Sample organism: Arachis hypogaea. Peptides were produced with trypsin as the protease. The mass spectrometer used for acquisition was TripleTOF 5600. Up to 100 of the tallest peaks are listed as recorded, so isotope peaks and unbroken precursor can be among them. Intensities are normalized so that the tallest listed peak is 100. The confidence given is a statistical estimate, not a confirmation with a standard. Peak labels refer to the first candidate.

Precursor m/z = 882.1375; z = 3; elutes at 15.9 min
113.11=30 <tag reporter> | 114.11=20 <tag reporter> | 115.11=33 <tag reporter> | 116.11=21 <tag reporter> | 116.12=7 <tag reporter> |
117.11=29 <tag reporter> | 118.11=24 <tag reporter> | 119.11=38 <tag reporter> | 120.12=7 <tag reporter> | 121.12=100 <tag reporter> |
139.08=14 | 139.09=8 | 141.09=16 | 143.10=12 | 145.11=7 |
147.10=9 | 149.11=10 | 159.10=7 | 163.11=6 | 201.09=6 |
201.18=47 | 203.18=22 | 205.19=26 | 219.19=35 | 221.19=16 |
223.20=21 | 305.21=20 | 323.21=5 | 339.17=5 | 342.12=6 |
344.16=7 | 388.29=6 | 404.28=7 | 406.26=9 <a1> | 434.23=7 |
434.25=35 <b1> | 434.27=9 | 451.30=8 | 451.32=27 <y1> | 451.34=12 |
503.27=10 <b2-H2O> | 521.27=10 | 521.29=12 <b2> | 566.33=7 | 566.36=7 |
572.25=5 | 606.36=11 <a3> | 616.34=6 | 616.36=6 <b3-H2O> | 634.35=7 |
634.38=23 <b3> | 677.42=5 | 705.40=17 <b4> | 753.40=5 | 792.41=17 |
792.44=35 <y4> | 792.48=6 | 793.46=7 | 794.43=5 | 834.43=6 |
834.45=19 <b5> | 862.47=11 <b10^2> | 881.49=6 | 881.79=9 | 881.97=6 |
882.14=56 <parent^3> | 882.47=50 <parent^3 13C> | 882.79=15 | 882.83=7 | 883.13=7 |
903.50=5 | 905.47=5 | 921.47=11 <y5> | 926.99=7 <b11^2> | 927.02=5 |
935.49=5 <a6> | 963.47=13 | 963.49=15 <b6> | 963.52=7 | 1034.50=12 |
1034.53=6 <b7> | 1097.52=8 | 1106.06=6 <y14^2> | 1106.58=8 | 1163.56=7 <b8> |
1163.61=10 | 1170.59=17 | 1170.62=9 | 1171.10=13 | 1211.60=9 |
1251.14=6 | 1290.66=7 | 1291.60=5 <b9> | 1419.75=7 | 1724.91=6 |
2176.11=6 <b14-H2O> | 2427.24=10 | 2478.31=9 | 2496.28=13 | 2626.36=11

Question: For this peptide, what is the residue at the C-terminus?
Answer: It is lysine (K).

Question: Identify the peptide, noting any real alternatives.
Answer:
- (itraq8)-ESLAEEAEQK(itraq8)EPEDK(itraq8) (near certain, 99%)

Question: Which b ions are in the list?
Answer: b1, b2, b3, b4, b5, b6, b7, b8, b9, b10 and b11.

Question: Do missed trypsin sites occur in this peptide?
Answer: 1 altogether: after K10.

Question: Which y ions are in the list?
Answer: y1, y4, y5 and y14.

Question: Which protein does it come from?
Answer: Hyaluronan/mRNA-binding protein domain-containing protein (Ahy_A04g017818, A0A445DC77), residues 224 to 238; number of other genes with the same peptide: 1.